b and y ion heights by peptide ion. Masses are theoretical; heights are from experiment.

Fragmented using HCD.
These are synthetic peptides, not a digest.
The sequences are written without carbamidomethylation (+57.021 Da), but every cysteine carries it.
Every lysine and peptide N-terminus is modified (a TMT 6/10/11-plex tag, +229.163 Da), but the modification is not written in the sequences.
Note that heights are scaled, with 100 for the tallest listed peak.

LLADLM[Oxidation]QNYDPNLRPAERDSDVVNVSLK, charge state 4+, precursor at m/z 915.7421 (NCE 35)
343.254	9	b1
376.276	8	y1
456.338	8	b2
489.360	4	y2
527.375	4	b3
576.392	10	y3
642.402	14	b4
675.460	3	y4
730.917	2	y11++
746.752	100	y18+++
755.486	6	b5
789.503	5	y5
824.423	1	b19+++
879.483	7	y14++
888.572	2	y6
891.776	4	b21+++
902.522	2	b6
957.534	1	y15++
987.640	11	y7
1006.855	2	y24+++
1119.624	7	y18++
1144.623	3	b8
1189.699	3	y9
1422.714	9	b10

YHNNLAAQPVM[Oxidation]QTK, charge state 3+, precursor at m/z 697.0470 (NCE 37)
265.650	2	b2++
322.671	16	b3++
376.276	18	y1
376.712	6	y4++
379.693	100	b4++
393.234	5	b1
426.247	1	y5++
436.235	50	b5++
471.753	35	b6++
474.773	12	y6++
477.323	26	y2
507.272	13	b7++
530.292	14	b2
571.301	6	b8++
605.382	23	y3
644.335	7	b3
752.417	14	y4
758.378	15	b4
851.486	3	y5
871.462	13	b5
942.500	17	b6
948.539	15	y6
1013.537	15	b7
1141.595	11	b8

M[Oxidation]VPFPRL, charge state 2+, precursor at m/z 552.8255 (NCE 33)
132.102	9	y1
288.203	6	y2
377.206	46	b1
385.256	27	y3
476.274	65	b2
487.278	68	b6++
532.324	8	y4
573.327	5	b3
629.377	100	y5
720.395	79	b4
728.445	50	y6

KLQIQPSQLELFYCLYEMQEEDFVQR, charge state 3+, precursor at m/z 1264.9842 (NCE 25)
175.119	11	y1
303.178	22	y2
402.246	11	y3
535.360	22	b5++
549.314	22	y4
664.341	11	y5
691.432	11	b8++
747.974	17	b9++
793.384	17	y6
812.495	61	b10++
869.037	100	b11++
922.427	28	y7
941.655	11	b4
942.572	100	b12++
1024.103	67	b13++
1050.485	33	y8
1069.713	33	b5
1104.119	56	b14++
1160.661	50	b15++
1181.526	44	y9
1242.192	44	b16++
1306.714	44	b17++
1310.568	33	y10
1362.620	11	y21++
1372.234	17	b18++
1436.263	6	b19++
1473.631	28	y11
1586.716	11	y12
1746.746	11	y13

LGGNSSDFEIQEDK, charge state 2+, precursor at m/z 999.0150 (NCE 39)
343.254	30	b1
376.276	100	y1
400.276	13	b2
457.297	9	b3
491.303	29	y2
571.340	14	b4
620.345	18	y3
658.372	8	b5
745.404	7	b6
748.404	25	y4
860.431	63	b7
1007.500	11	b8
1136.542	42	b9
1137.599	26	y7
1249.626	11	b10
1252.626	4	y8
1339.658	4	y9
1377.685	6	b11
1621.754	8	b13
1654.776	5	y13

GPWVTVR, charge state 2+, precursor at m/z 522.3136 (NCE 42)
175.119	100	y1
274.187	11	y2
287.192	34	b1
375.235	10	y3
379.221	2	y6++
474.303	10	y4
570.324	83	b3
660.383	6	y5
669.392	48	b4
757.436	13	y6
770.440	27	b5

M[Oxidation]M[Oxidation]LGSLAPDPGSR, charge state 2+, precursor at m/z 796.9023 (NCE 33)
175.119	2	y1
377.206	1	b1
416.225	100	y4
894.463	1	b6
956.480	1	y10
965.500	1	b7
1177.579	5	b9

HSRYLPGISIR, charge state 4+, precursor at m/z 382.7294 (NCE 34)
175.119	32	y1
184.118	1	b1++
188.121	3	y3++
258.480	1	b4+++
288.203	12	y2
296.175	2	b5+++
305.685	15	b3++
321.700	1	y6++
367.229	2	b1
375.235	72	y3
385.228	2	b8+++
387.216	16	b4++
443.758	45	b5++
454.261	1	b2
488.319	6	y4
492.285	15	b6++
520.796	100	b7++
545.341	11	y5
577.338	1	b8++
886.510	3	b5
1040.584	1	b7

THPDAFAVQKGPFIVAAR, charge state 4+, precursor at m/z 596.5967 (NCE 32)
175.119	7	y1
234.642	5	b2++
246.156	1	y2
317.193	5	y3
331.218	12	b1
340.682	100	b4++
376.200	85	b5++
387.237	7	y7++
415.748	1	y8++
416.262	11	y4
439.273	3	y10+++
449.735	56	b6++
468.277	96	b2
472.296	3	y11+++
485.253	66	b7++
495.975	1	y12+++
518.633	13	b10+++
529.346	8	y5
534.787	10	b8++
537.640	6	b11+++
544.998	1	y13+++
594.377	47	y9++
598.817	4	b9++
619.014	2	b13+++
639.370	31	y16+++
658.406	76	y10++
676.414	4	y6
680.357	5	b4
707.940	62	y11++
743.459	63	y12++
751.394	7	b5
773.467	12	y7
777.446	3	b10++
805.956	4	b11++
816.993	29	y13++
830.488	22	y8
852.512	28	y14++
898.462	3	b6
910.025	12	y15++
958.551	3	y16++
969.499	4	b7
1068.568	2	b8